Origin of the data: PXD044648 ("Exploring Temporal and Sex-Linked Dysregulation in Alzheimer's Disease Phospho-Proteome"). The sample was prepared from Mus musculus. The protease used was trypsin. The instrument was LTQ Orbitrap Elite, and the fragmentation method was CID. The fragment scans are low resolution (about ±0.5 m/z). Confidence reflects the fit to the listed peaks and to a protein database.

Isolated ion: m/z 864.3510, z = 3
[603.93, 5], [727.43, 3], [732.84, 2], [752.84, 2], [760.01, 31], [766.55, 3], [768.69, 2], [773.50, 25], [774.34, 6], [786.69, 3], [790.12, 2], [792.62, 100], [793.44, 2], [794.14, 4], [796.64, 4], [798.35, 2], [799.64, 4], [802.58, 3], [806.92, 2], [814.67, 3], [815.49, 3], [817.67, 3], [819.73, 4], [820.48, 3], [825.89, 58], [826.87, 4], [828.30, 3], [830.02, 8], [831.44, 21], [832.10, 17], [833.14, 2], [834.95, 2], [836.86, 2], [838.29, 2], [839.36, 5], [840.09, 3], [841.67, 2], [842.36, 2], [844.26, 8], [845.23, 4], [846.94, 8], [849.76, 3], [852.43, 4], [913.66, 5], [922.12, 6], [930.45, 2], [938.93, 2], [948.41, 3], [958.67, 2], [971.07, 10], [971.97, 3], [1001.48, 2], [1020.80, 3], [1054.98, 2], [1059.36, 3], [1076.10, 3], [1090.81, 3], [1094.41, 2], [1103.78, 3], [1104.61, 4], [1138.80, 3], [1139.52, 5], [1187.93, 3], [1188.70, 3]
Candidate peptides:
1. DTPAS[+79.9663]VDS[+79.9663]IPLEWDHDYDLSR: highly likely, 90%
Modifications: phosphorylation on S5 and phosphorylation on S8 | Molecular formula: C106H157N27O45P2 | Theoretical neutral mass: 2590.0302 Da | Matched intensity: 56% | Backbone bonds with an ion: 5 of 20 | Source protein: Nesprin-1 (Syne1, Q6ZWR6) | Measured neutral mass: 2590.031 Da
Assigned peaks:
773.50,y12^2+
971.07,y15^2+
792.62,y19^3+
825.89,y20^3+
844.26,b14^2+
948.41,b9-H3PO4
760.01,y18^3+ or y19-H3PO4^3+
832.10,parent-H3PO4^3+